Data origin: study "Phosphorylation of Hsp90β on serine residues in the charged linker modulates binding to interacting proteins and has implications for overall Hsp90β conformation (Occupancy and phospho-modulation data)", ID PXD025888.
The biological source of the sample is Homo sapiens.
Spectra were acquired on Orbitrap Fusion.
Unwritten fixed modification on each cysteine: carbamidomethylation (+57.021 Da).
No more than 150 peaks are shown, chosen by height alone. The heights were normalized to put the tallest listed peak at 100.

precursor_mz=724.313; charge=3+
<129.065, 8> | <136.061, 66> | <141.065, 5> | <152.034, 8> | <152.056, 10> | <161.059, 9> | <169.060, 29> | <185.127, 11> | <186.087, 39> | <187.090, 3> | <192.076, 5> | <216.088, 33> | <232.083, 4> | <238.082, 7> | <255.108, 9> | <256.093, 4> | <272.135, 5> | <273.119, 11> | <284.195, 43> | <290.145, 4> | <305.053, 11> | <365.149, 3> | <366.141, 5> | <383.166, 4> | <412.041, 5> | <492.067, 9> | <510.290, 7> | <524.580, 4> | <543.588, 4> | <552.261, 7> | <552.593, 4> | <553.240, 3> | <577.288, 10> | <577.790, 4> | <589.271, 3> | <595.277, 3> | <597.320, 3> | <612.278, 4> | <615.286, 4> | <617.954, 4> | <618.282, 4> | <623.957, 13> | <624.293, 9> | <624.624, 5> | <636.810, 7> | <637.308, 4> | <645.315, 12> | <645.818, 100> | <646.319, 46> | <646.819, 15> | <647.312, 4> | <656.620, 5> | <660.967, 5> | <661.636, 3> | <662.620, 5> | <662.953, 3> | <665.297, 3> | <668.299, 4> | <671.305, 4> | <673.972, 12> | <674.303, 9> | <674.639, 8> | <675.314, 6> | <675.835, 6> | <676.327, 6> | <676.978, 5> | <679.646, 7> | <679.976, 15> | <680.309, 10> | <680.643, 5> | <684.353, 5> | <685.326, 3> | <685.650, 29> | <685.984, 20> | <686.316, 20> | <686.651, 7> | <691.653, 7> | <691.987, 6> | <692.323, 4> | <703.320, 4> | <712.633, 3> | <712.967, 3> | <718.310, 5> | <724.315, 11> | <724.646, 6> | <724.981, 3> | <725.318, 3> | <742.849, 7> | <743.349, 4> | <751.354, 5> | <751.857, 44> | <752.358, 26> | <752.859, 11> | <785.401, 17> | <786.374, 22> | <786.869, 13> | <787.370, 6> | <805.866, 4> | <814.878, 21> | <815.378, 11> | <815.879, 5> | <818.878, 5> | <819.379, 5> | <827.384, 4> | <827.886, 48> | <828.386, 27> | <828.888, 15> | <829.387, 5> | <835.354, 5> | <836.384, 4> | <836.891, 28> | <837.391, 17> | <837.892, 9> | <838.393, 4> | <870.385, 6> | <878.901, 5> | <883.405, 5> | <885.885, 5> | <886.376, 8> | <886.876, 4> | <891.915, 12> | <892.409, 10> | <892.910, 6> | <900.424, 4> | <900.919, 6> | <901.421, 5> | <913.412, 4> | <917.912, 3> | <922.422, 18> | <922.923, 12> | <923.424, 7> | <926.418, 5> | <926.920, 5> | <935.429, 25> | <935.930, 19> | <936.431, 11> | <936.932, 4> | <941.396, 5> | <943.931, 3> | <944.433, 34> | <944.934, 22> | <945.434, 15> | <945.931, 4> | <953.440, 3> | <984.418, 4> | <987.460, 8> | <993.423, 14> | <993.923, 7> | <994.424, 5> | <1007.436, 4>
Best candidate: GQSQTS[Phospho]PDHR[Label:13C(6)15N(4)]SDTSSPEVR[Label:13C(6)15N(4)], 99%
Mods: phosphorylation on S6, a heavy SILAC label on R10 and a heavy SILAC label on R19
Elemental formula: C69[13C]12H132N21[15N]8O38P
Theoretical neutral mass: 2169.9191 Da
Bonds covered: 15 of 18
Source protein: Serine/arginine repetitive matrix protein 2 (SRRM2, Q9UQ35)
Neutral mass: 2169.917 Da
Order not fixed by the main ion series: G1-Q2, P7-D8, P16-E17
Labelled peaks:
b2-NH3 169.060
y1 185.127
b2 186.087
b2+i 187.090
b3-H2O 255.108
b3-NH3 256.093
b3 273.119
y2 284.195
b4-H2O 383.166
y4 510.290
y10^2 577.288
y10^2+i 577.790
y5 597.320
y11-H2O^2 636.810
y11-H2O^2+i 637.308
y11^2 645.818
y11^2+i 646.319
y11^2+2i 646.819
y11^2+3i 647.312
y17^3 662.620
y17^3+i 662.953
b7-H3PO4 668.299
y6 684.353
prec-H3PO4^3 691.653
prec-H3PO4^3+i 691.987
prec-H3PO4^3+2i 692.323
prec-H2O^3 718.310
prec^3 724.315
prec^3+i 724.646
prec^3+2i 724.981
prec^3+3i 725.318
y13-H2O^2 742.849
y13-H2O^2+i 743.349
y13^2 751.857
y13^2+i 752.358
y13^2+2i 752.859
y7 785.401
y14-H3PO4^2 786.374
y14-H3PO4^2+i 786.869
y14-H3PO4^2+2i 787.370
y14^2 835.354
y15-H3PO4^2 836.891
y15-H3PO4^2+i 837.391
y15-H3PO4^2+2i 837.892
y15-H3PO4^2+3i 838.393
y8-NH3 883.405
y15^2 885.885
y15^2+i 886.376
y15^2+2i 886.876
y8 900.424
y16-H3PO4^2 900.919
y16-H3PO4^2+i 901.421
y16-NH3^2 941.396
y17-H3PO4^2 944.433
y17-H3PO4^2+i 944.934
y17-H3PO4^2+2i 945.434
y17-H3PO4^2+3i 945.931
y17-H2O^2 984.418
y9 987.460
y17^2 993.423
y17^2+i 993.923
y17^2+2i 994.424